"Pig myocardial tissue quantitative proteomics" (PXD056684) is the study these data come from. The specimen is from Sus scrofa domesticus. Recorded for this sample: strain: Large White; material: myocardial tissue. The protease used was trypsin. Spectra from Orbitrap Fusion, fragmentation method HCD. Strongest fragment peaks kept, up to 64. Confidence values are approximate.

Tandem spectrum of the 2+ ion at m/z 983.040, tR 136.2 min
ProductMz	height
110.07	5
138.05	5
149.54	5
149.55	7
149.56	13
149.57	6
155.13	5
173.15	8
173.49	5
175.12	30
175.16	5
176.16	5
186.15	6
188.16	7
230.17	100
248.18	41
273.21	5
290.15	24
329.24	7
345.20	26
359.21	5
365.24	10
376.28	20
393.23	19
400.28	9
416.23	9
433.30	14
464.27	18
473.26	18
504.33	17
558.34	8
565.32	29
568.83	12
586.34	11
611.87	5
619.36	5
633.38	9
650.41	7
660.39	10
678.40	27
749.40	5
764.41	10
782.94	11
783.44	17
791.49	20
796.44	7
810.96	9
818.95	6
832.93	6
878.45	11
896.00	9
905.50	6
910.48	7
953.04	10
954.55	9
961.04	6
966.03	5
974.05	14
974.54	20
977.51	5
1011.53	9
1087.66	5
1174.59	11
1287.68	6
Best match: [TMT6plex]-YATLIYTNYEAGK[TMT6plex]
Certainty: 99%
Modifications: a TMT 6/10/11-plex tag on the N-terminus and a TMT 6/10/11-plex tag on K13
Formula: C86[13C]8H143N17[15N]2O26
Calculated monoisotopic mass: 1964.0661 Da
Intensity explained: 43%
Bonds covered: 12 of 12
Fragment matches:
376.28  y1+
433.30  y2+
504.33  y3+
633.38  y4+
796.44  y5+
910.48  y6+
1011.53  y7+
1174.59  y8+
1287.68  y9+
393.23  b1+
464.27  b2+
565.32  b3+
678.40  b4+
791.49  b5+
954.55  b6+
660.39  b4-H2O+
365.24  a1+
650.41  a4+
230.17  whole tag